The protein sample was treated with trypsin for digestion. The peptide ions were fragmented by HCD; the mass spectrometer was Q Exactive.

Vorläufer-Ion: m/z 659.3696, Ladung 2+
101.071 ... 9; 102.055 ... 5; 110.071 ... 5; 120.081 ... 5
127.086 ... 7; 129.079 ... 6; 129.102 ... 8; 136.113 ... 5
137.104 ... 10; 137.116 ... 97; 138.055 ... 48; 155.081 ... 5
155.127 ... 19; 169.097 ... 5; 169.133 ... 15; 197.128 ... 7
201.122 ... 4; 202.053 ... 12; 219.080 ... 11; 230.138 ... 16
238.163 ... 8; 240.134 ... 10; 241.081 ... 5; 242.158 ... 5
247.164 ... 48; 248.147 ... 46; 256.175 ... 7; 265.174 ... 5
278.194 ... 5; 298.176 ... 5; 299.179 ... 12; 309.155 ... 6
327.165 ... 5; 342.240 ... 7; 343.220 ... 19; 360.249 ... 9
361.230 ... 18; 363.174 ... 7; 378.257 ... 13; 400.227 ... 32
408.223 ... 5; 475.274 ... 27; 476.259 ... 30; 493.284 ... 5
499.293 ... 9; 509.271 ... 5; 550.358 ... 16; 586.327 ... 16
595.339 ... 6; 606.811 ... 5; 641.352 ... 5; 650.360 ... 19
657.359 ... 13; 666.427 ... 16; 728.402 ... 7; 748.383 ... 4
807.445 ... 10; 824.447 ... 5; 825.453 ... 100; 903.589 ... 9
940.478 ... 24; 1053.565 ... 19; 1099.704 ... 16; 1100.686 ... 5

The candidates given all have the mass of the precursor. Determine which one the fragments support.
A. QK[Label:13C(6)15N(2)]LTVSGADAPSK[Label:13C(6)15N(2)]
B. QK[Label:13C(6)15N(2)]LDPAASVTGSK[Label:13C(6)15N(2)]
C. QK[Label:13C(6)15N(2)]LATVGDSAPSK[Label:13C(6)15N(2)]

B: QK[Label:13C(6)15N(2)]LDPAASVTGSK[Label:13C(6)15N(2)].

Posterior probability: 0.99
Matched peaks: [(825.453, "y9"), (137.116, "y1-H2O"), (247.164, "b2-H2O"), (248.147, "b2-NH3"), (400.227, "y4"), (476.259, "b4-NH3"), (475.274, "b4-H2O"), (940.478, "y10"), (650.360, "prec-H2O(2+)"), (1053.565, "y11"), (155.127, "y1"), (361.230, "b3-NH3"), (586.327, "y6"), (657.359, "y7"), (378.257, "b3"), (299.179, "y3"), (807.445, "y9-H2O"), (240.134, "int PAA"), (101.071, "a1"), (360.249, "b3-H2O"), (499.293, "y5"), (728.402, "y8"), (595.339, "y12(2+)"), (327.165, "int PAAS"), (169.097, "int PA"), (242.158, "y2"), (265.174, "b2"), (493.284, "b4"), (201.122, "int VT")]